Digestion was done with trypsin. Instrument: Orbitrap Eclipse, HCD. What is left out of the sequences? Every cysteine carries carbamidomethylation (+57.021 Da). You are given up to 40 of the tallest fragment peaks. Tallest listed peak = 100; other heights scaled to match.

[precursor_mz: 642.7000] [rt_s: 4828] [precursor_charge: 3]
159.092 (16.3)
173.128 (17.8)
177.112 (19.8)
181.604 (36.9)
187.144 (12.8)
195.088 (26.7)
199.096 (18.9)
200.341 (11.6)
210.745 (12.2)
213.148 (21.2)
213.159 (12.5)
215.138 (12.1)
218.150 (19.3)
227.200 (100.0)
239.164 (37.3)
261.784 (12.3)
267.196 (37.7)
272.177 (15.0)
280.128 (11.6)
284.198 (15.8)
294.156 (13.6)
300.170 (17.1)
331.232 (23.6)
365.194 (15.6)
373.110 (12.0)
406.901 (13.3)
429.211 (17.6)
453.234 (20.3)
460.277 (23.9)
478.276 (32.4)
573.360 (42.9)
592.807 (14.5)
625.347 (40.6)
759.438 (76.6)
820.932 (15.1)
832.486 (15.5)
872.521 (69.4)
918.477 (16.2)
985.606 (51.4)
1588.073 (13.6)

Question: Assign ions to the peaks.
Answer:
| m/z | ion |
|---|---|
| 218.15 | y2 +AK |
| 331.23 | y3 +L |
| 460.28 | y4 +E |
| 573.36 | y5 +L |
| 759.44 | y6 +W |
| 872.52 | y7 +L |
| 985.61 | y8 +L |
| 195.09 | b2 +GH |
| 294.16 | b3 +V |
| 365.19 | b4 +A |
| 478.28 | b5 +L |
| 625.35 | b6 +F |
| 187.14 | internal TL-CO |
| 215.14 | internal TL |
| 272.18 | internal LW-CO |
| 284.20 | internal VAL |
| 300.17 | internal LW |
| 429.21 | internal WLE |
| 159.09 | Imm-W |

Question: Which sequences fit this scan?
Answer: GHVALFNTTLLWLELAK
Reliability: 99%
Runners-up: none

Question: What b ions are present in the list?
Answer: b2, b3, b4, b5 and b6.

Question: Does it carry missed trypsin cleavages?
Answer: None present.